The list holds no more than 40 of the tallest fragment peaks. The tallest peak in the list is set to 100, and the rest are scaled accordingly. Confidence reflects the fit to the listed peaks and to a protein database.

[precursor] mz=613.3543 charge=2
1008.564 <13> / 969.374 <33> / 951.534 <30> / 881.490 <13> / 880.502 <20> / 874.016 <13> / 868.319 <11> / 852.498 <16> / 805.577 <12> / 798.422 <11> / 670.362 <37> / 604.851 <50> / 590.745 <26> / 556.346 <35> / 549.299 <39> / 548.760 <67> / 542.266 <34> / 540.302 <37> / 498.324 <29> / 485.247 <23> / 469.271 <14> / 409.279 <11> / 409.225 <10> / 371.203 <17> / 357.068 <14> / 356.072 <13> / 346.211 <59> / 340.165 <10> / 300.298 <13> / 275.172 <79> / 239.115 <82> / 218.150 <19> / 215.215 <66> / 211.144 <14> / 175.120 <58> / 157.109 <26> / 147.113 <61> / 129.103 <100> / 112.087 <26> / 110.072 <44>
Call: RAQGEKPLAGAK, 95%
Modified residues: none
Elemental formula: C52H92N18O16
Calculated monoisotopic mass: 1224.6939 Da
Share of listed intensity explained: 44%
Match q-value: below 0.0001
Ions assigned:
1008.564 <13> (b10) / 969.374 <33> (?) / 951.534 <30> (b9) / 881.490 <13> (?) / 880.502 <20> (b8) / 874.016 <13> (?) / 868.319 <11> (?) / 852.498 <16> (y9-18) / 805.577 <12> (?) / 798.422 <11> (?) / 670.362 <37> (b6) / 604.851 <50> (?) / 590.745 <26> (?) / 556.346 <35> (y6) / 549.299 <39> (?) / 548.760 <67> (?) / 542.266 <34> (b5) / 540.302 <37> (b11^2) / 498.324 <29> (?) / 485.247 <23> (?) / 469.271 <14> (?) / 409.279 <11> (?) / 409.225 <10> (?) / 371.203 <17> (?) / 357.068 <14> (?) / 356.072 <13> (?) / 346.211 <59> (y4) / 340.165 <10> (?) / 300.298 <13> (?) / 275.172 <79> (y3) / 239.115 <82> (?) / 218.150 <19> (y2) / 215.215 <66> (?) / 211.144 <14> (?) / 175.120 <58> (?) / 157.109 <26> (?) / 147.113 <61> (y1) / 129.103 <100> (y1-18) / 112.087 <26> (imm(R-17)) / 110.072 <44> (?)

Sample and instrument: The material is from Mus musculus. Sample conditions: material: nuclear extract; extract: GFP-trap immunoprecipitate. The peptides result from digestion with trypsin. Tandem mass spectra were obtained on Q Exactive HF-X by means of HCD fragmentation.